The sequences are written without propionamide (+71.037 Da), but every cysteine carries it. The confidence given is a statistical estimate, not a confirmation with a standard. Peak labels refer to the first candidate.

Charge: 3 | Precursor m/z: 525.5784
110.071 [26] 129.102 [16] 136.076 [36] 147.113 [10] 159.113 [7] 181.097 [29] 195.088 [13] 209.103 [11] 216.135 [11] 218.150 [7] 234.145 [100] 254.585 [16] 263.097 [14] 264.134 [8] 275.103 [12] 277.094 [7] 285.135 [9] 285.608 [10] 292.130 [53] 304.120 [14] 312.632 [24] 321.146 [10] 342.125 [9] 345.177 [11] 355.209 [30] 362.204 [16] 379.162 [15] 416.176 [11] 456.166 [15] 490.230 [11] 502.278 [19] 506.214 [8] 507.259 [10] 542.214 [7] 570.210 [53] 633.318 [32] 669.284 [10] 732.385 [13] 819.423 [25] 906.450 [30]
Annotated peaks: 110.071: H immonium | 129.102: y1-H2O | 147.113: y1 | 195.088: b2 | 209.103: int HA | 218.150: y2 | 277.094: b5-NH3^2 | 285.135: int FH | 285.608: b5^2 | 342.125: b3 | 355.209: y3 | 416.176: int MFH | 456.166: b4 | 502.278: y4 | 506.214: b5-CH4SO | 542.214: a5 | 570.210: b5 | 633.318: y5 | 669.284: b6 | 732.385: y6 | 819.423: y7 | 906.450: y8
Peptide matches:
1. GHM[Oxidation]NNVSSVMFHAK, probability 0.99
Modified residues: oxidation on M3
Chemical formula: C66H103N21O20S2
Error: +0.3 ppm
Share of listed intensity explained: 48%
Cleavages seen: 12 of 13
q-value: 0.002
Residues the ladder does not order: G1-H2

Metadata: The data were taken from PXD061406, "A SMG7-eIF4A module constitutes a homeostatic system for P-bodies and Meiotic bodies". Organism: Arabidopsis thaliana. The peptides result from digestion with trypsin. Fragmentation by HCD; spectra measured on LTQ Orbitrap Elite.